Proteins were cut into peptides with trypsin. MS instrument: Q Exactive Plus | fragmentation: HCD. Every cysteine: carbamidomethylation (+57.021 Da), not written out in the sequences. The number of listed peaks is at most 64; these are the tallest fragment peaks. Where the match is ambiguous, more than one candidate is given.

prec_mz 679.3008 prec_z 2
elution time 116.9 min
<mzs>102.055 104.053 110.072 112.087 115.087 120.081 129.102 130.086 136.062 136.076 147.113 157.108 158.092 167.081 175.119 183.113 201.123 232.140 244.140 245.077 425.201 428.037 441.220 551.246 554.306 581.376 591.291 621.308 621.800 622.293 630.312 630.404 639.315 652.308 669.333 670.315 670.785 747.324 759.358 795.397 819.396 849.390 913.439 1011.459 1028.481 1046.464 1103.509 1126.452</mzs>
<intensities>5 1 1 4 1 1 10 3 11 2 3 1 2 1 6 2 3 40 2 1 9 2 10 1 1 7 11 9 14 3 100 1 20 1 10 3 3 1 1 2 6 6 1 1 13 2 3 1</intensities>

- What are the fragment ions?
  - 175.119: y(1)
- 232.140: y(2)
- 591.291: y(5)
- 819.396: y(7)
- 244.140: b(2)
- 1126.452: b(9)
- 157.108: y(1)-H2O
- 158.092: y(1)-NH3
- 1103.509: y(10)-H3PO4
- 441.220: b(4)-H3PO4
- 554.306: b(5)-H3PO4
- 669.333: b(6)-H3PO4
- 1028.481: b(9)-H3PO4
- 630.312: precursor-H3PO4²⁺
- 670.785: precursor-NH3²⁺
- 104.053: imm M
- 112.087: imm R-NH3

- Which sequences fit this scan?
  1) RSNT(ph)LDIMDGR	good, 90%
2) RS(ph)NTLDIMDGR	speculative, 10%
Localization is not certain.

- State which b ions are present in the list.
  b2 and b9.

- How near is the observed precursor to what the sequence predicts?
  Referenced to the computed m/z of 679.3001, the error is +1.0 ppm.

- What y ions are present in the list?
  y1, y2, y5 and y7.

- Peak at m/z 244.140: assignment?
  m/z 244.140 is b(2): the first 2 residues (RS), charge 1+.